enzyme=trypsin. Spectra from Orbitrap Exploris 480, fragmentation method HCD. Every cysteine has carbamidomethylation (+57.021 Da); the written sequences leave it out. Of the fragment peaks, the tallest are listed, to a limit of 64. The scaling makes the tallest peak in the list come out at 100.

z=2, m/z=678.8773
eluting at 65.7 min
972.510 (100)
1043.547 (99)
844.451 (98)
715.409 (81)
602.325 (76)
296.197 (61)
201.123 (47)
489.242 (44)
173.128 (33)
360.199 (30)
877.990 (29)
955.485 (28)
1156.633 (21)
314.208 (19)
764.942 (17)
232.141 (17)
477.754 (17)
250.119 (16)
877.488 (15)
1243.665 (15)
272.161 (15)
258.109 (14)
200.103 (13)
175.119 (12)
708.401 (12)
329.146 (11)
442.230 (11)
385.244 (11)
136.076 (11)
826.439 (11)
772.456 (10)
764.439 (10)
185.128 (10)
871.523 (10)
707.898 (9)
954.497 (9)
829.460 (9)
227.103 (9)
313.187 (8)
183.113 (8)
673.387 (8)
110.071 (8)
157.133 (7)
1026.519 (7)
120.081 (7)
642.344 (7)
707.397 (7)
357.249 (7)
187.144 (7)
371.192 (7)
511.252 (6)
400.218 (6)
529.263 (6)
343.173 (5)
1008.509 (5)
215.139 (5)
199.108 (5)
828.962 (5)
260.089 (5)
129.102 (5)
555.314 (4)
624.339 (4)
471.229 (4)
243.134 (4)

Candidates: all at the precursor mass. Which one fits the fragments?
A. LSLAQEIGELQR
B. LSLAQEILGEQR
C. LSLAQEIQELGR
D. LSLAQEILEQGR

Candidate D.

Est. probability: 99%
Fragment matches: 157.133 LA-CO internal, 173.128 a2, 175.119 y1, 183.113 b2-H2O, 185.128 LA internal, 200.103 AQ internal, 201.123 b2, 215.139 EI-CO internal, 232.141 y2, 243.134 EI internal, 258.109 QE internal, 272.161 SLA internal, 296.197 b3-H2O, 313.187 LAQ internal, 314.208 b3, 329.146 AQE internal, 343.173 y3-NH3, 357.249 a4, 360.199 y3, 371.192 QEI internal, 385.244 b4, 400.218 SLAQ internal, 442.230 LAQE internal, 471.229 y4-H2O, 477.754 y8-H2O^2+, 489.242 y4, 602.325 y5, 624.339 b6-H2O, 642.344 b6, 715.409 y6, 826.439 y7-H2O, 844.451 y7, 954.497 y8-H2O, 955.485 y8-NH3, 972.510 y8, 1026.519 y9-NH3, 1043.547 y9, 1156.633 y10, 1243.665 y11